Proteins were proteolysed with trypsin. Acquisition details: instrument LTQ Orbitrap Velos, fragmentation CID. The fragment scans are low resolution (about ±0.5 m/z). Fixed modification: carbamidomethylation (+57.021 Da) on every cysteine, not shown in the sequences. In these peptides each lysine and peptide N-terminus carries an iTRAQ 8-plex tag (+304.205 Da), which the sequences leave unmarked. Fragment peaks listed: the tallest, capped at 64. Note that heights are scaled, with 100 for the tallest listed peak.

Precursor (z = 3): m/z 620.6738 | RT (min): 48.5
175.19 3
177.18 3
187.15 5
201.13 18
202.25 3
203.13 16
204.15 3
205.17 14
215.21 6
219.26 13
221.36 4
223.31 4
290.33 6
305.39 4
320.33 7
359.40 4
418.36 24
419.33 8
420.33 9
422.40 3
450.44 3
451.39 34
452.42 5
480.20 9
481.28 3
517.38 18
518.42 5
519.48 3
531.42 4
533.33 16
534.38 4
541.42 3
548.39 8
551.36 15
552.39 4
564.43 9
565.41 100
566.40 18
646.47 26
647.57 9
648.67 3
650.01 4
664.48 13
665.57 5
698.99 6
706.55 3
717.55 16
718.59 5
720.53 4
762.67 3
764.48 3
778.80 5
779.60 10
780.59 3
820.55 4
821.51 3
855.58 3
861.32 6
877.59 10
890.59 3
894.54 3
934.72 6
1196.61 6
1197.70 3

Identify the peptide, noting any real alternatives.
DIIACGFDVNK
ID confidence: 99%

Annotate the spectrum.
| m/z | ion |
|---|---|
| 420.33 | b1 |
| 451.39 | y1 |
| 452.42 | y1+i |
| 533.33 | b2 |
| 534.38 | b2+i |
| 541.42 | b7^2 |
| 548.39 | y2-NH3 |
| 565.41 | y2 |
| 566.40 | y2+i |
| 646.47 | b3 |
| 647.57 | b3+i |
| 664.48 | y3 |
| 665.57 | y3+i |
| 717.55 | b4 |
| 718.59 | b4+i |
| 779.60 | y4 |
| 780.59 | y4+i |
| 877.59 | b5 |

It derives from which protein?
Tryptophan--tRNA ligase, cytoplasmic (Wars1, Q6P7B0, Rattus norvegicus), residues 225 to 235; it is shared, with other genes numbering 1.

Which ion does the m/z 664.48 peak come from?
Peak at m/z 664.48, assigned y3: the last 3 residues (VNK), charge 1+.

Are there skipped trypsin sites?
Missed cleavages: none.

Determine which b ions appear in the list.
b1, b2, b3, b4, b5 and b7.